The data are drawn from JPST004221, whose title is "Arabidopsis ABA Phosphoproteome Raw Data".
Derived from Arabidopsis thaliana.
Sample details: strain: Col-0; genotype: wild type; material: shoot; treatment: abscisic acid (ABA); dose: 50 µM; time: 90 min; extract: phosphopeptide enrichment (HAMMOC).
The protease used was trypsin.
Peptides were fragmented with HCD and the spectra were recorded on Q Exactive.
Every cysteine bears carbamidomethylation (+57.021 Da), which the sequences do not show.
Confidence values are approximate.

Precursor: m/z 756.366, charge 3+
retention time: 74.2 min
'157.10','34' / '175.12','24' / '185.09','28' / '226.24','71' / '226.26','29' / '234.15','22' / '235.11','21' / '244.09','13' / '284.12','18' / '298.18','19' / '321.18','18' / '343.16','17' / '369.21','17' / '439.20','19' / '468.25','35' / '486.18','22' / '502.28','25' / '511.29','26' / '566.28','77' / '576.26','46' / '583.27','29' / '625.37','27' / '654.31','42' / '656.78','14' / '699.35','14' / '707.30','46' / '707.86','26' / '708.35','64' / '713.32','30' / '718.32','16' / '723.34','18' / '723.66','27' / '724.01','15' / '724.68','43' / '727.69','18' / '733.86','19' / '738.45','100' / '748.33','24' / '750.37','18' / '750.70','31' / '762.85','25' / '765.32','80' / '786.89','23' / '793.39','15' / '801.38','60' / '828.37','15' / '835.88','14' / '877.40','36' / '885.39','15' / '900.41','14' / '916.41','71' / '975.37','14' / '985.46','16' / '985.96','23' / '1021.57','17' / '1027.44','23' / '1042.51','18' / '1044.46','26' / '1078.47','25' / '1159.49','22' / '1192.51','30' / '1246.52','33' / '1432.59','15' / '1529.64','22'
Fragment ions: 157.10 = a2, 185.09 = b2, 234.15 = y2, 235.11 = int. FS, 244.09 = int. DQ, 284.12 = int. PGE, 298.18 = b3, 321.18 = y3, 369.21 = b4, 468.25 = y4, 486.18 = int. PGESD, 502.28 = b10-18^2+, 511.29 = b10^2+, 583.27 = y5, 625.37 = b6, 654.31 = y6, 733.86 = b14^2+, 738.45 = b7, 750.37 = precursor-18^3+, 750.70 = precursor-18^3+ 13C, 765.32 = y14^2+, 801.38 = y7, 916.41 = y8, 985.46 = y18^2+, 985.96 = y18^2+ 13C, 1021.57 = b10, 1027.44 = y9-17, 1044.46 = y9, 1159.49 = y10, 1246.52 = y11, 1432.59 = y13, 1529.64 = y14
Match: SPIAKQLPGESDQDFADFSSK - 0.99
Calculated mass: 2266.0754 Da